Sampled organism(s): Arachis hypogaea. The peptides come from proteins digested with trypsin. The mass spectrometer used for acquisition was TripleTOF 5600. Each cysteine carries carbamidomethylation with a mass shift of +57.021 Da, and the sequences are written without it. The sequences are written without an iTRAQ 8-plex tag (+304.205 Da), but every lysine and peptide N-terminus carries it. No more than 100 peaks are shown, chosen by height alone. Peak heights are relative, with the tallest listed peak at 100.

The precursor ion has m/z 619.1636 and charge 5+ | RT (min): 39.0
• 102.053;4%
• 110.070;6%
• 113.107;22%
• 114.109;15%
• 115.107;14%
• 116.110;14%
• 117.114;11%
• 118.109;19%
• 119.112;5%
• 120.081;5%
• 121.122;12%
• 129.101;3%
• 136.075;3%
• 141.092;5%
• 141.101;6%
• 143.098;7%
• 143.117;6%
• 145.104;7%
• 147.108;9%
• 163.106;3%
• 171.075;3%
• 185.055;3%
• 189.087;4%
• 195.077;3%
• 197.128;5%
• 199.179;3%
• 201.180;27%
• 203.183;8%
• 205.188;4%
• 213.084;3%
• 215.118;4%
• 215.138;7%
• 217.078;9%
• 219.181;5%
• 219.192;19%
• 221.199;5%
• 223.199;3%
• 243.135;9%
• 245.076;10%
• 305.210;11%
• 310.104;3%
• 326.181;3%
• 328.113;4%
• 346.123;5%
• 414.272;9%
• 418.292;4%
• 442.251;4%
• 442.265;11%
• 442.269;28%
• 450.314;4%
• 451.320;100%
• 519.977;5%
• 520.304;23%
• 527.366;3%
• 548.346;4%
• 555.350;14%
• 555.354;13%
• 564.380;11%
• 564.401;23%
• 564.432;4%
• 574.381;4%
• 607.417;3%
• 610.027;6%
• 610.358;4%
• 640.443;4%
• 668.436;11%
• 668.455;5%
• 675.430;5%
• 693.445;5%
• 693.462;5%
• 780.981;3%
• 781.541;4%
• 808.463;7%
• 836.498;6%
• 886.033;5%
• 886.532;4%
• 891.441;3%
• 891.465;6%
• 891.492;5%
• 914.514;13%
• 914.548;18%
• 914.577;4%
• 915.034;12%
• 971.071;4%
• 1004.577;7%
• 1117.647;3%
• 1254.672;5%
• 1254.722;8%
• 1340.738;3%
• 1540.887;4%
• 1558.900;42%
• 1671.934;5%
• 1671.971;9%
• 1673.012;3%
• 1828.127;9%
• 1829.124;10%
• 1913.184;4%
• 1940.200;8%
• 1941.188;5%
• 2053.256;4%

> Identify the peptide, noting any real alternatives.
{"HLILKDDDIVGILETDEIK": 0.99}

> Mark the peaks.
* 102.053 = imm E
* 110.070 = imm H
* 113.107 = reporter ion
* 114.109 = reporter ion
* 115.107 = reporter ion
* 116.110 = reporter ion
* 117.114 = reporter ion
* 118.109 = reporter ion
* 119.112 = reporter ion
* 121.122 = reporter ion
* 215.138 = int. LE-CO
* 243.135 = int. LE
* 245.076 = int. DE
* 305.210 = tag ion
* 328.113 = int. ETD-H2O
* 346.123 = int. ETD
* 414.272 = a(1)
* 442.269 = b(1)
* 451.320 = y(1)
* 520.304 = b(8)³⁺
* 527.366 = a(2)
* 555.354 = b(2)
* 564.401 = y(2)
* 607.417 = b(5)²⁺
* 610.027 = b(11)³⁺
* 610.358 = b(11)³⁺ M+1
* 640.443 = a(3)
* 668.436 = b(3)
* 675.430 = y(3)-H2O
* 693.445 = y(3)
* 808.463 = y(4)
* 836.498 = b(9)²⁺
* 886.033 = b(10)²⁺
* 886.532 = b(10)²⁺ M+1
* 891.492 = y(5)-H2O
* 914.548 = b(11)²⁺
* 971.071 = b(12)²⁺
* 1540.887 = b(8)-H2O
* 1558.900 = b(8)
* 1671.971 = b(9)

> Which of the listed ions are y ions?
y1, y2, y3 and y4.

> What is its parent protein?
20 kDa chaperonin, chloroplastic (Ahy_B03g065281, A0A445A189), residues 165 to 183; it is shared, with other genes numbering 1.

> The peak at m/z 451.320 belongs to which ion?
Peak m/z 451.320 -> y(1): the last residue (K), charge 1+.